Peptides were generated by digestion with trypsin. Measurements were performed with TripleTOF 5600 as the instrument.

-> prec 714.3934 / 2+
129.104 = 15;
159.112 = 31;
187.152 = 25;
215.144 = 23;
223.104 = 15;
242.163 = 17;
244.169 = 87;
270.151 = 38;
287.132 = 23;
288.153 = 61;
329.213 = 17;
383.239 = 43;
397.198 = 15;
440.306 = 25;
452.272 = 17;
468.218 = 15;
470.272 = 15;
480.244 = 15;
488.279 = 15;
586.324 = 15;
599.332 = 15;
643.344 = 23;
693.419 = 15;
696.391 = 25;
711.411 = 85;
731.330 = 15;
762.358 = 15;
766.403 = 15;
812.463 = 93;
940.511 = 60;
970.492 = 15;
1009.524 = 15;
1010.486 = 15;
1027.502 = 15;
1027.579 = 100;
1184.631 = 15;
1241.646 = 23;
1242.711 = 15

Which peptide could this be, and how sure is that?
SVTLSQTEAAPVPK, 99%

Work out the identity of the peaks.
y8 812.463
y2 244.169
y7 711.411
b3 288.153
y9 940.511
b4-H2O 383.239
b3-H2O 270.151
a2 159.112
internal-TL 215.144
y1-H2O 129.104
b5-H2O 470.272
b5 488.279
b10-H2O 970.492
y10-H2O 1009.524
b12 1184.631